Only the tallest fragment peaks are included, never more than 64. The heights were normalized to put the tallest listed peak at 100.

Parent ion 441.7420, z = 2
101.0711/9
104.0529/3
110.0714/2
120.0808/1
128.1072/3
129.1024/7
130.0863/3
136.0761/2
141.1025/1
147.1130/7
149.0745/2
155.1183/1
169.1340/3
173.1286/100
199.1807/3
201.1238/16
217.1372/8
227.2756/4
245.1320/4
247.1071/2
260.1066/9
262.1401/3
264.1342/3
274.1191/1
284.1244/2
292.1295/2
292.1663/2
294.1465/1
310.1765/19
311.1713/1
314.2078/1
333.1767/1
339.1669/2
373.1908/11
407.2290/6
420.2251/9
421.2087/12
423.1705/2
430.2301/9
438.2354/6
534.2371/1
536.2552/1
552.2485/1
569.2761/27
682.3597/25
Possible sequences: {"SLIMQYK": 0.99}
PTMs: none
Formula: C40H67N9O11S
Theoretical neutral mass: 881.4681 Da
Mass error: +1.6 ppm
Explained intensity: 85%
Bonds covered: 5 of 6
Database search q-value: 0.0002
Matched peaks: 101.0711 imm(Q) | 104.0529 imm(M) | 129.1024 y1-H2O | 130.0863 y1-NH3 | 136.0761 imm(Y) | 147.1130 y1 | 173.1286 a2 | 201.1238 b2 | 217.1372 int(IM-CO) | 245.1320 int(IM) | 260.1066 int(MQ) | 264.1342 int(QY-CO) | 292.1295 int(QY) | 292.1663 y2-H2O | 310.1765 y2 | 314.2078 b3 | 373.1908 int(IMQ) | 420.2251 y3-H2O | 421.2087 y3-NH3 | 423.1705 int(MQY) | 438.2354 y3 | 536.2552 int(IMQY) | 552.2485 y4-NH3 | 569.2761 y4 | 682.3597 y5

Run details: Digestion protease: trypsin. Fragmentation by HCD.